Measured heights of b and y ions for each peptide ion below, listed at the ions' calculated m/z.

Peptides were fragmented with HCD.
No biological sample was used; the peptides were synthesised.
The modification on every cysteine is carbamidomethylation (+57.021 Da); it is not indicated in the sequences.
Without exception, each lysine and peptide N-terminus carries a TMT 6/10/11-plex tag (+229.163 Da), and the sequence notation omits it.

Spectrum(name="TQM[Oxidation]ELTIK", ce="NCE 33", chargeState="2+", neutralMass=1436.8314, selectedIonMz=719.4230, peak_list={331.218: (44, "b1"), 376.276: (100, "y1"), 459.276: (41, "b2"), 489.360: (42, "y2"), 590.407: (42, "y3"), 606.312: (8, "b3"), 703.492: (36, "y4"), 735.354: (15, "b4"), 832.534: (21, "y5"), 848.439: (10, "b5"), 949.486: (13, "b6"), 979.570: (5, "y6"), 1062.570: (10, "b7"), 1107.628: (6, "y7")})

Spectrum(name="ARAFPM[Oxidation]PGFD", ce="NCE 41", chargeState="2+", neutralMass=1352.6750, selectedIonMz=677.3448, peak_list={134.045: (4, "y1"), 281.113: (46, "y2"), 301.207: (14, "b1"), 338.135: (6, "y3"), 386.737: (100, "b5++"), 435.187: (92, "y4"), 457.308: (30, "b2"), 460.255: (28, "b6++"), 508.781: (4, "b7++"), 528.346: (20, "b3"), 537.292: (8, "b8++"), 675.414: (48, "b4"), 772.467: (36, "b5"), 919.502: (8, "b6")})

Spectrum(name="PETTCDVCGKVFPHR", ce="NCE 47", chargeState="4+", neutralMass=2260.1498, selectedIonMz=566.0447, peak_list={175.119: (72, "y1"), 205.119: (4, "y3++"), 312.178: (13, "y2"), 409.231: (46, "y3"), 456.266: (100, "b2"), 506.816: (3, "y6++"), 535.327: (35, "y7++"), 556.299: (15, "y4"), 557.313: (68, "b3"), 615.342: (46, "y8++"), 655.367: (10, "y5"), 658.361: (27, "b4"), 664.877: (12, "y9++"), 722.390: (6, "y10++"), 802.405: (6, "y11++"), 818.392: (5, "b5"), 933.419: (39, "b6")})

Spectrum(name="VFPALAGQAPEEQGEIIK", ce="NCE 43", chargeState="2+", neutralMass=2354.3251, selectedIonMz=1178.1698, peak_list={329.239: (100, "b1"), 376.276: (46, "y1"), 476.307: (64, "b2"), 489.360: (23, "y2"), 573.360: (8, "b3"), 602.444: (12, "y3"), 644.397: (27, "b4"), 731.486: (3, "y4"), 757.481: (16, "b5"), 788.508: (10, "y5"), 828.518: (8, "b6"), 885.540: (5, "b7"), 916.567: (3, "y6"), 1013.598: (8, "b8"), 1045.609: (3, "y7"), 1084.635: (4, "b9"), 1271.704: (8, "y9"), 1342.742: (2, "y10")})